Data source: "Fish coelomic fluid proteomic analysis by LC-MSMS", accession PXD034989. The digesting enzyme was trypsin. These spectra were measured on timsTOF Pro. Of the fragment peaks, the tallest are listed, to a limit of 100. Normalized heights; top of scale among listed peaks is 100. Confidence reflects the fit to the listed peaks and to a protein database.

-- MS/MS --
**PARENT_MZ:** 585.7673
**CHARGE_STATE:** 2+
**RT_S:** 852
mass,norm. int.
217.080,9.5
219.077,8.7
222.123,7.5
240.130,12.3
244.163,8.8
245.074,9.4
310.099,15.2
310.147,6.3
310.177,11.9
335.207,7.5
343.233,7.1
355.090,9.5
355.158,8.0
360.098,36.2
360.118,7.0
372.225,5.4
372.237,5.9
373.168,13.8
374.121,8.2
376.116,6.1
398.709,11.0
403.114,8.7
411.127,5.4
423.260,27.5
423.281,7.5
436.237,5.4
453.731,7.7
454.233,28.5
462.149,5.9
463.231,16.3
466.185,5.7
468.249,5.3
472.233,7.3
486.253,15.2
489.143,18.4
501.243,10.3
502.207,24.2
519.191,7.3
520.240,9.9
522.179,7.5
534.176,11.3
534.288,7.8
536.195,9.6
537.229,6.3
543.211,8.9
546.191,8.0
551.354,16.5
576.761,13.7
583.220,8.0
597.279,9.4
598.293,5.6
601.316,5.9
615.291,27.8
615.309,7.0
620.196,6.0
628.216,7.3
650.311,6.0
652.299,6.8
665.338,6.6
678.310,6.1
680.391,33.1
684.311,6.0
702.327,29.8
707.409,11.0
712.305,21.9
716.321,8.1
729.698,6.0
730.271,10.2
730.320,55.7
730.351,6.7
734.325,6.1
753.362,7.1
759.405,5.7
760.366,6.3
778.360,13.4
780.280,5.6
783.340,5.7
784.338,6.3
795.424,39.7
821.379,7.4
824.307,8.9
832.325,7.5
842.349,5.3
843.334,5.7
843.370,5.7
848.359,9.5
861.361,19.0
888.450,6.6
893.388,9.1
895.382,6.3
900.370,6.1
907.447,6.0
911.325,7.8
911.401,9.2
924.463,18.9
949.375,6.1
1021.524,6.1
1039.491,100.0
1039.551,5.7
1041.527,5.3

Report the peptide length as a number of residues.
Length: 9 residues.

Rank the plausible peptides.
MDEDEKIYK
Assignment confidence: 0.99
Alternatives: none close

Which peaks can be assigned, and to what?
mz,ion
219.077,a2
310.177,y2
355.158,internal DEK-H2O
373.168,internal DEK
374.121,internal EDE
376.116,b3
423.260,y3
453.731,y7-H2O++
486.253,internal DEKI
489.143,internal DEDE
534.288,internal EKIY
551.354,y4
576.761,precursor-H2O++
620.196,b5
680.391,y5
730.271,b6-H2O
795.424,y6
861.361,b7
907.447,y7-NH3
924.463,y7
1039.491,y8

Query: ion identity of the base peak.
m/z 1039.491 is labelled y8, which refers to the last 8 residues (DEDEKIYK), charge 1+.

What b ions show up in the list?
b3, b5 and b7.

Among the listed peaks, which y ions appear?
y2, y3, y4, y5, y6, y7 and y8.

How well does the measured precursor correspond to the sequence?
Computed m/z 585.7710, giving -6.3 ppm error.